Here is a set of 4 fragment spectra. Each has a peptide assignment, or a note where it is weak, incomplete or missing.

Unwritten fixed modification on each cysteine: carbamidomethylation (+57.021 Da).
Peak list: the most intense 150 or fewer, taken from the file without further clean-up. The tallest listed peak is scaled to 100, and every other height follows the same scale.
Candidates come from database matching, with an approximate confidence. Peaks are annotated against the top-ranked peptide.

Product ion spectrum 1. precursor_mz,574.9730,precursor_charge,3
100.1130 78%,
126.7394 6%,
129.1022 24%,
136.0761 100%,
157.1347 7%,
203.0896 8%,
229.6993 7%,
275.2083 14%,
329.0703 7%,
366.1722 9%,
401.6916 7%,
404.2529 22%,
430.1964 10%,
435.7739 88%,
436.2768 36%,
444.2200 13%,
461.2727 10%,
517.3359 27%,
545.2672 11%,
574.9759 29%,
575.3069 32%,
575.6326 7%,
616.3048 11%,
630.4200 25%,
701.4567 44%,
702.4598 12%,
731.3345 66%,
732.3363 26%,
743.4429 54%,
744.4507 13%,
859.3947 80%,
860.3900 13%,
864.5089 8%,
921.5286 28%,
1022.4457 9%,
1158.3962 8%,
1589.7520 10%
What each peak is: 275.2083 = y2, 404.2529 = y3, 517.3359 = y4, 630.4200 = y5, 701.4567 = y6, 864.5089 = y7, 921.5286 = y8, 461.2727 = y8(2+), 444.2200 = b4, 545.2672 = b5, 616.3048 = b6, 731.3345 = b7, 366.1722 = b7(2+), 401.6916 = b8(2+), 859.3947 = b9, 430.1964 = b9(2+), 1022.4457 = b10, 129.1022 = y1-H2O, 574.9759 = parent(3+), 136.0761 = imm. Y, 575.3069 = parent(3+) iso1, 702.4598 = y6 iso1, 732.3363 = b7 iso1
Sequence: RESATADAGYAILEKK
Confidence: 99%
Cleavages seen: 11 of 15
Protein's organism: Homo sapiens
Order taken from the database: R1-A4

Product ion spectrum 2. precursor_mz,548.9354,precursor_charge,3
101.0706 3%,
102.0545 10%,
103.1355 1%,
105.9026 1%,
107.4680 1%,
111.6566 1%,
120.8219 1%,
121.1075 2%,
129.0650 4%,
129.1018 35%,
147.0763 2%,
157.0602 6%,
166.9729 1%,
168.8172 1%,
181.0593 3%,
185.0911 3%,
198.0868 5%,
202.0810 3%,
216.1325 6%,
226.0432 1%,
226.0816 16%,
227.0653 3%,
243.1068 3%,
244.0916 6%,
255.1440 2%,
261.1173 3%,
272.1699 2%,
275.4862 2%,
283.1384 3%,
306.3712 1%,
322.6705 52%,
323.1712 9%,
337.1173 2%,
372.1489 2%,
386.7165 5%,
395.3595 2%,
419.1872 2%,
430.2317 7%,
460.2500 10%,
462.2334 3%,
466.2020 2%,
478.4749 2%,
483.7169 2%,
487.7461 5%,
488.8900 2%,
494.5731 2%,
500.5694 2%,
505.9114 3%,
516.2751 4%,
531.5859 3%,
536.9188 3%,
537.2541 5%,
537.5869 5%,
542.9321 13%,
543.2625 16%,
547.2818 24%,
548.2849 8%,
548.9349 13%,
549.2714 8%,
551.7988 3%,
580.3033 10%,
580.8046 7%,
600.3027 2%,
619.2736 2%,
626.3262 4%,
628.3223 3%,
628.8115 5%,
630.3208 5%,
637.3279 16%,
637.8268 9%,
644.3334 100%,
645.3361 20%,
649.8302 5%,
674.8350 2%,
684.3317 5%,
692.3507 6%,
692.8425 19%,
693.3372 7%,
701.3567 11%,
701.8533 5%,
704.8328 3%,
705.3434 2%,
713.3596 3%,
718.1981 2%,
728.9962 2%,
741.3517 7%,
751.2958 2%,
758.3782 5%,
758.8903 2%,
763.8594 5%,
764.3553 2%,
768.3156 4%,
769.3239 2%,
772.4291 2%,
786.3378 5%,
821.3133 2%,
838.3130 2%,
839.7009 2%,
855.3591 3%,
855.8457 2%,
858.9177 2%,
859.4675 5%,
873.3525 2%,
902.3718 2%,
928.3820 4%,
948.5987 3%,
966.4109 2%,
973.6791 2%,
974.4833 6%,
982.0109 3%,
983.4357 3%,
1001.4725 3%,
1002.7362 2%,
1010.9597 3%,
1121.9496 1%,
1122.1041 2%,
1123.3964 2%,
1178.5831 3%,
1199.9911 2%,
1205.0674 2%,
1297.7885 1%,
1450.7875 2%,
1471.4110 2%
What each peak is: 272.1699 = y2, 460.2500 = y4, 547.2818 = y5, 644.3334 = y6, 322.6705 = y6(2+), 772.4291 = y7, 386.7165 = y7(2+), 859.4675 = y8, 430.2317 = y8(2+), 974.4833 = y9, 487.7461 = y9(2+), 551.7988 = y10(2+), 580.3033 = y11(2+), 637.3279 = y12(2+), 701.3567 = y13(2+), 758.3782 = y14(2+), 244.0916 = b2, 372.1489 = b3, 786.3378 = b7, 873.3525 = b8, 1001.4725 = b9, 255.1440 = y2-NH3, 626.3262 = y6-H2O, 628.3223 = y12-H2O(2+), 628.8115 = y12-NH3(2+), 692.3507 = y13-H2O(2+), 692.8425 = y13-NH3(2+), 226.0816 = b2-H2O, 227.0653 = b2-NH3, 768.3156 = b7-H2O, 855.3591 = b8-H2O, 983.4357 = b9-H2O, 102.0545 = a1, 542.9321 = parent-H2O(3+), 543.2625 = parent-NH3(3+), 548.9349 = parent(3+), 185.0911 = PS internal, 216.1325 = SK internal, 243.1068 = NQ internal, 101.0706 = imm. Q, 323.1712 = y6(2+) iso1, 548.2849 = y5 iso1, 549.2714 = parent(3+) iso1, 580.8046 = y11(2+) iso1, 637.8268 = y12(2+) iso1, 645.3361 = y6 iso1, 701.8533 = y13(2+) iso1, 769.3239 = b7-H2O iso1
Sequence: [+42.0106]-SNQNGKDSKPSSTPR
Confidence: 99%
Cleavages seen: 12 of 14
Protein's organism: Homo sapiens
Order taken from the database: S12-T13, P14-R15

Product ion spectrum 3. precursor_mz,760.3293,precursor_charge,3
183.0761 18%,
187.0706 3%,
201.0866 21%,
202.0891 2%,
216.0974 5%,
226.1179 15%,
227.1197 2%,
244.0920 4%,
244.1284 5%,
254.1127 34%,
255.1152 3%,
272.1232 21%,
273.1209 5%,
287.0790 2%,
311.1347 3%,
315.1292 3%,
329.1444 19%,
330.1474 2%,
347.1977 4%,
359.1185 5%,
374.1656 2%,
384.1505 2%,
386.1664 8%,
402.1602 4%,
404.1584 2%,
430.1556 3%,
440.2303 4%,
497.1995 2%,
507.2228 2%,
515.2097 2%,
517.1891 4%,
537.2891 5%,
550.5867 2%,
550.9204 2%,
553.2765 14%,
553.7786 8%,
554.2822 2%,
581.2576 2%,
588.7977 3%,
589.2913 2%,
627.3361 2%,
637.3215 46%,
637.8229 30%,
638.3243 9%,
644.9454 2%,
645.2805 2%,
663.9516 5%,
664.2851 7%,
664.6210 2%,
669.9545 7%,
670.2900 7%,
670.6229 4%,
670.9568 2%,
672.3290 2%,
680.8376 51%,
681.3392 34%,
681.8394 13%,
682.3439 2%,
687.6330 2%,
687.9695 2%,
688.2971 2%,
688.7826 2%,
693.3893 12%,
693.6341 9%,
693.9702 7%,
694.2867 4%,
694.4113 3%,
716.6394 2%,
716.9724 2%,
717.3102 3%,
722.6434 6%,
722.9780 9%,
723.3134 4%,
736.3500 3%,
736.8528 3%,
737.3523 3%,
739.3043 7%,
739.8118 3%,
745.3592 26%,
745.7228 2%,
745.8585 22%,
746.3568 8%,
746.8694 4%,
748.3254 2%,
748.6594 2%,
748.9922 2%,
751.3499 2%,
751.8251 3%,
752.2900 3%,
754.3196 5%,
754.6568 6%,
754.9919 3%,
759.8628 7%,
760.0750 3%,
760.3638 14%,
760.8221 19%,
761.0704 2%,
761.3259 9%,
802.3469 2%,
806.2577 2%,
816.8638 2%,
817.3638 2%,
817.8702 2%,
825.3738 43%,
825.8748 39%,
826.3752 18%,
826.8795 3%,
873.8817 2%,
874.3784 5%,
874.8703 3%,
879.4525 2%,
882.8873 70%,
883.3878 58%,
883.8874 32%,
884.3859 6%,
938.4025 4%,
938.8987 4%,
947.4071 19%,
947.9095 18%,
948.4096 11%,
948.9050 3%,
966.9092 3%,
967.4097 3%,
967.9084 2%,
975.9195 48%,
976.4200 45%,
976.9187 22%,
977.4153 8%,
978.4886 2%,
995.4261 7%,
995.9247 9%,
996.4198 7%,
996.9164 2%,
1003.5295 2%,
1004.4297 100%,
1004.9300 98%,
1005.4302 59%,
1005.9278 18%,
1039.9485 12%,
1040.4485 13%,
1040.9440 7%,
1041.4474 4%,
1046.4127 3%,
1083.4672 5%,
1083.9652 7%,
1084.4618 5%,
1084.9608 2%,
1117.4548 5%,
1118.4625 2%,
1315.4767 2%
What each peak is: 537.2891 = y4, 693.3893 = y5, 347.1977 = y5(2+), 879.4525 = y7, 553.2765 = y9(2+), 588.7977 = y10(2+), 637.3215 = y11(2+), 680.8376 = y12(2+), 745.3592 = y13(2+), 825.3738 = y14(2+), 882.8873 = y15(2+), 947.4071 = y16(2+), 975.9195 = y17(2+), 1004.4297 = y18(2+), 669.9545 = y18(3+), 1039.9485 = y19(2+), 693.6341 = y19(3+), 1083.4672 = y20(2+), 722.6434 = y20(3+), 201.0866 = b2, 272.1232 = b3, 329.1444 = b4, 386.1664 = b5, 515.2097 = b6, 672.3290 = y12-NH3(2+), 736.3500 = y13-H2O(2+), 816.8638 = y14-NH3(2+), 873.8817 = y15-H2O(2+), 874.3784 = y15-NH3(2+), 938.4025 = y16-H2O(2+), 966.9092 = y17-H2O(2+), 995.4261 = y18-H2O(2+), 183.0761 = b2-H2O, 254.1127 = b3-H2O, 311.1347 = b4-H2O, 497.1995 = b6-H2O, 244.1284 = a3, 754.3196 = parent-H2O(3+), 187.0706 = GE internal, 216.0974 = SAG internal, 244.0920 = GGE internal, 273.1209 = SAGG internal, 315.1292 = AGGE internal, 359.1185 = GGED internal, 581.2576 = PAPEAD internal, 202.0891 = b2 iso1, 255.1152 = b3-H2O iso1, 330.1474 = b4 iso1, 553.7786 = y9(2+) iso1, 554.2822 = y9(2+) iso2, 637.8229 = y11(2+) iso1, 638.3243 = y11(2+) iso2, 670.2900 = y18(3+) iso1, 670.6229 = y18(3+) iso2, 670.9568 = y18(3+) iso3, 681.3392 = y12(2+) iso1, 681.8394 = y12(2+) iso2, 682.3439 = y12(2+) iso3, 693.9702 = y19(3+) iso1, 722.9780 = y20(3+) iso1, 723.3134 = y20(3+) iso2, 736.8528 = y13-H2O(2+) iso1, 737.3523 = y13-H2O(2+) iso2, 745.8585 = y13(2+) iso1, 746.3568 = y13(2+) iso2, 754.6568 = parent-H2O(3+) iso1, 754.9919 = parent-H2O(3+) iso2, 817.3638 = y14-NH3(2+) iso1, 817.8702 = y14-NH3(2+) iso2, 825.8748 = y14(2+) iso1, 826.3752 = y14(2+) iso2, 826.8795 = y14(2+) iso3, 883.3878 = y15(2+) iso1, 883.8874 = y15(2+) iso2, 884.3859 = y15(2+) iso3, 938.8987 = y16-H2O(2+) iso1, 947.9095 = y16(2+) iso1, 948.4096 = y16(2+) iso2, 948.9050 = y16(2+) iso3, 967.4097 = y17-H2O(2+) iso1, 967.9084 = y17-H2O(2+) iso2, 976.4200 = y17(2+) iso1, 976.9187 = y17(2+) iso2, 977.4153 = y17(2+) iso3, 995.9247 = y18-H2O(2+) iso1, 996.4198 = y18-H2O(2+) iso2, 996.9164 = y18-H2O(2+) iso3, 1004.9300 = y18(2+) iso1, 1005.4302 = y18(2+) iso2, 1005.9278 = y18(2+) iso3, 1040.4485 = y19(2+) iso1, 1040.9440 = y19(2+) iso2, 1041.4474 = y19(2+) iso3, 1083.9652 = y20(2+) iso1, 1084.4618 = y20(2+) iso2, 1084.9608 = y20(2+) iso3
Sequence: [+42.0106]-ASAGGEDCESPAPEADRPHQR
Confidence: 99%
Cleavages seen: 15 of 20
Protein's organism: Homo sapiens
Order taken from the database: P13-E14, A15-D16, P18-R21

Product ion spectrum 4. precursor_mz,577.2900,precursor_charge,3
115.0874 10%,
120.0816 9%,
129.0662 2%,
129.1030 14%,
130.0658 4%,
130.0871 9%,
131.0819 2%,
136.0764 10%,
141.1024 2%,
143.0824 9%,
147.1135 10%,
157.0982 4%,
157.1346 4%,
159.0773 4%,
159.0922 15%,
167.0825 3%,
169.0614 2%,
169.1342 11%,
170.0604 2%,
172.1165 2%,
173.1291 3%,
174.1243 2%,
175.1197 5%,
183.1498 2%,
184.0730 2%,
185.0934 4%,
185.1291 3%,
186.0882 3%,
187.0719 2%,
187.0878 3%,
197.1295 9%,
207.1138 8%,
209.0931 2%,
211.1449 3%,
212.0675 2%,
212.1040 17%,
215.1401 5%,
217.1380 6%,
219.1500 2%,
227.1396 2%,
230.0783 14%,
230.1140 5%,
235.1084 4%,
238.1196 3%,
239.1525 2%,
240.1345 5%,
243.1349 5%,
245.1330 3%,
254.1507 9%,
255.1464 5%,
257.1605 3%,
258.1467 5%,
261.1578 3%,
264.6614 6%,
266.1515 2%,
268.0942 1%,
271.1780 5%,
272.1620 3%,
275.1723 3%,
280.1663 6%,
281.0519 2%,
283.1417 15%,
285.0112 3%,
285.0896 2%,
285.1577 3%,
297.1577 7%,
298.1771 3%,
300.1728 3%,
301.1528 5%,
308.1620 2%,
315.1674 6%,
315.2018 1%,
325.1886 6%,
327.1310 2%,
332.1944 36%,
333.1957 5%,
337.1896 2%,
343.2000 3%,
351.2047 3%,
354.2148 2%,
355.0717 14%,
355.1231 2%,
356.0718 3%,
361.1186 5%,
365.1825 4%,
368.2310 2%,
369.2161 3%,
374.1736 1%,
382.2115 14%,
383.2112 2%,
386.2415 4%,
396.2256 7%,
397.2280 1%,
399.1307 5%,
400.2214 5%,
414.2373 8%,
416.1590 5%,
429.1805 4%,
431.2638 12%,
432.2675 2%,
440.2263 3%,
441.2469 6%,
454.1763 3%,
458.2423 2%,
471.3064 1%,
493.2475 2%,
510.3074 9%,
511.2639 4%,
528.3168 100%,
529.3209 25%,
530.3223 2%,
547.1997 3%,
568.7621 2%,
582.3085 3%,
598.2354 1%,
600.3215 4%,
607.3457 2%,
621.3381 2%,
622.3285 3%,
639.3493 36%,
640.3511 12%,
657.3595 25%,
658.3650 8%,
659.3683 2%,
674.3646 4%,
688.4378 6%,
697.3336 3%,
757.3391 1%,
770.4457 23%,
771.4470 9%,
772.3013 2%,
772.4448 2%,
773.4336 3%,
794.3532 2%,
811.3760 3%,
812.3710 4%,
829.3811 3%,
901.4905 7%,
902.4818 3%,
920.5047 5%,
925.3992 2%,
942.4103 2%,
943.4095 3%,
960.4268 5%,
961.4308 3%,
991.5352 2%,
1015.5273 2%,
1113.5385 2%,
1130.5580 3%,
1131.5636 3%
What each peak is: 147.1135 = y1, 275.1723 = y2, 332.1944 = y3, 431.2638 = y4, 528.3168 = y5, 264.6614 = y5(2+), 657.3595 = y6, 770.4457 = y7, 901.4905 = y8, 1015.5273 = y9, 1130.5580 = y10, 143.0824 = b2, 230.1140 = b3, 301.1528 = b4, 414.2373 = b5, 600.3215 = b6, 829.3811 = b8, 960.4268 = b9, 129.1030 = y1-H2O, 130.0871 = y1-NH3, 257.1605 = y2-H2O, 258.1467 = y2-NH3, 315.1674 = y3-NH3, 639.3493 = y6-H2O, 1113.5385 = y10-NH3, 212.1040 = b3-H2O, 283.1417 = b4-H2O, 396.2256 = b5-H2O, 582.3085 = b6-H2O, 697.3336 = b7-H2O, 811.3760 = b8-H2O, 942.4103 = b9-H2O, 943.4095 = b9-NH3, 115.0874 = a2, 386.2415 = a5, 131.0819 = AS-CO internal, 157.0982 = VG internal, 157.1346 = AL-CO internal, 159.0773 = AS internal, 169.1342 = PV-CO internal, 185.1291 = AL internal, 186.0882 = GQ internal, 197.1295 = PV internal, 215.1401 = LE-CO internal, 217.1380 = ML-CO internal, 230.0783 = N[+0.9840]N internal, 243.1349 = LE internal, 245.1330 = ML internal, 254.1507 = PVG internal, 272.1620 = SAL internal, 285.1577 = VGQ internal, 300.1728 = LW internal, 343.2000 = ASAL internal, 361.1186 = N[+0.9840]NM internal, 374.1736 = MLE internal, 382.2115 = PVGQ internal, 416.1590 = WN[+0.9840]N internal, 458.2423 = SALW internal, 547.1997 = WN[+0.9840]NM internal, 159.0922 = imm. W, 333.1957 = y3 iso1, 383.2112 = PVGQ internal iso1, 397.2280 = b5-H2O iso1, 432.2675 = y4 iso1, 529.3209 = y5 iso1, 530.3223 = y5 iso2, 640.3511 = y6-H2O iso1, 658.3650 = y6 iso1, 659.3683 = y6 iso2, 771.4470 = y7 iso1, 772.4448 = y7 iso2, 961.4308 = b9 iso1, 1131.5636 = y10 iso1
Sequence: AASALWN[+0.9840]NMLEPVGQK
Confidence: 65%
Competing matches: AASALWNN[+0.9840]MLEPVGQK (35%)
Protein's organism: Homo sapiens

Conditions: The material is from Homo sapiens. Peptides were generated by digestion with trypsin. Fragmented using HCD.